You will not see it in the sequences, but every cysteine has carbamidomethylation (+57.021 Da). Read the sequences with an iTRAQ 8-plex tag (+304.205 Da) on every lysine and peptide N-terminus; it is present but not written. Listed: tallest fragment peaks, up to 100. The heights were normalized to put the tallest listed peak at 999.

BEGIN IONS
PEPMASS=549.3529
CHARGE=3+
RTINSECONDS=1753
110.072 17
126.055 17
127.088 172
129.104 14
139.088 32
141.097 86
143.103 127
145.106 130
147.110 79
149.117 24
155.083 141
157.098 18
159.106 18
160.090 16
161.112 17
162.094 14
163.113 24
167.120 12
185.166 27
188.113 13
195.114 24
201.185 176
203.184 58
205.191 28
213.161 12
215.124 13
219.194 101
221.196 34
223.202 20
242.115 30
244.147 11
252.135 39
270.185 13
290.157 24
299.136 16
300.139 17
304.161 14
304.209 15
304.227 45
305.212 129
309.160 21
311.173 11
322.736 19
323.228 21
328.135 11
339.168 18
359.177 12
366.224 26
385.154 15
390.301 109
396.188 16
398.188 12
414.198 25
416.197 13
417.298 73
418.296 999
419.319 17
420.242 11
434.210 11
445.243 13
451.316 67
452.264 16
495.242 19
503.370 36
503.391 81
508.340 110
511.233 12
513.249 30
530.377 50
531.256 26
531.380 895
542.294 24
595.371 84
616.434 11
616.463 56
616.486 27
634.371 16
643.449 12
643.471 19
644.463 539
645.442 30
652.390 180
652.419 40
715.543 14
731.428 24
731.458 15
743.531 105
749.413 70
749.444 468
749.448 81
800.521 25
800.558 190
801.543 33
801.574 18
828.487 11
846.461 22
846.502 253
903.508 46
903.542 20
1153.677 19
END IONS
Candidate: LILVGPPGSGK (prob. 99%)
Chemical formula: C62[13C]14H132N18[15N]2O19 | Precursor error: -1.2 ppm | Cleavages seen: 10 of 10 | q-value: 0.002 | Protein match: Adenylate kinase 4 (ADK-B, Q08480) | Position in protein: 33-43 | Organism: Oryza sativa | Neutral mass: 1645.037 Da | Order not fixed by the main ion series: none
Annotation:
| m/z | ion |
|---|---|
| 451.316 | y(1) +K |
| 508.340 | y(2) +G |
| 595.371 | y(3) +S |
| 652.390 | y(4) +G |
| 749.444 | y(5) +P |
| 846.502 | y(6) +P |
| 903.508 | y(7) +G |
| 452.264 | y(7)^2 |
| 418.296 | b(1) +L |
| 531.380 | b(2) +I |
| 644.463 | b(3) +L |
| 743.531 | b(4) +V |
| 800.558 | b(5) +G |
| 731.428 | y(5)-18 |
| 366.224 | y(5)-18^2 |
| 828.487 | y(6)-18 |
| 390.301 | a(1) |
| 503.391 | a(2) |
| 616.463 | a(3) |
| 127.088 | internal GP-28 |
| 129.104 | internal VG-28 |
| 155.083 | internal GP |
| 157.098 | internal VG |
| 185.166 | internal LV-28 |
| 195.114 | internal PP |
| 213.161 | internal LV |
| 242.115 | internal PGS |
| 252.135 | internal GPP |
| 299.136 | internal PGSG |
| 339.168 | internal PPGS |
| 396.188 | internal PPGSG |
| 305.212 | cleaved tag |

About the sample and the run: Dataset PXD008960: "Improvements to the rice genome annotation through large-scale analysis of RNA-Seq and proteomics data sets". Organism(s): Oryza sativa. Proteogenomic meta-analysis re-searching nine public rice proteomics data sets against a database built from 29 RNA-Seq data sets plus official annotations, to find novel peptides that improve the rice genome annotation. No experimental groups are compared. Cleaved with trypsin.